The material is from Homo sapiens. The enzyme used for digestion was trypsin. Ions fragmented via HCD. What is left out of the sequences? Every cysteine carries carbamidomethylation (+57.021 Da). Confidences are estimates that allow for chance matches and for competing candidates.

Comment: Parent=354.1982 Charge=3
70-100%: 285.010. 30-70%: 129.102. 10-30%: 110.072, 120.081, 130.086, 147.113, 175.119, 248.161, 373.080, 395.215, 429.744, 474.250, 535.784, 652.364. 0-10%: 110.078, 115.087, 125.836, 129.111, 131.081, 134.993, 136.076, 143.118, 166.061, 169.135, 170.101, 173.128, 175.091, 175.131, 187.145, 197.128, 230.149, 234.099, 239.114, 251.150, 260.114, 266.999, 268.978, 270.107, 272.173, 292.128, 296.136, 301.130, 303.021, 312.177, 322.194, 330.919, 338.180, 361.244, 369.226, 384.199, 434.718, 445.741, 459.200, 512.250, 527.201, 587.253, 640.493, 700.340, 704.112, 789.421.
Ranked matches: {"LGTHYQITK": "99%"}
Modified residues: none
Formula: C48H77N13O14
Monoisotopic mass: 1059.5713 Da
Precursor mass error: +1.4 ppm
Matched intensity: 43%
Protein: Protein O-glucosyltransferase 1 (POGLUT1, Q8NBL1)
Protein's organism: Homo sapiens
Observed mass: 1059.573 Da
Residues whose order the peaks leave open: Y5-Q6
Peaks accounted for: 147.113 y1, 248.161 y2, 361.244 y3, 652.364 y5, 789.421 y6, 395.215 y6++, 445.741 y7++, 474.250 y8++, 700.340 b6, 129.102 y1-H2O, 130.086 y1-NH3, 230.149 y2-H2O, 143.118 a2, 296.136 internal GTH, 459.200 internal GTHY, 110.072 Imm-H, 136.076 Imm-Y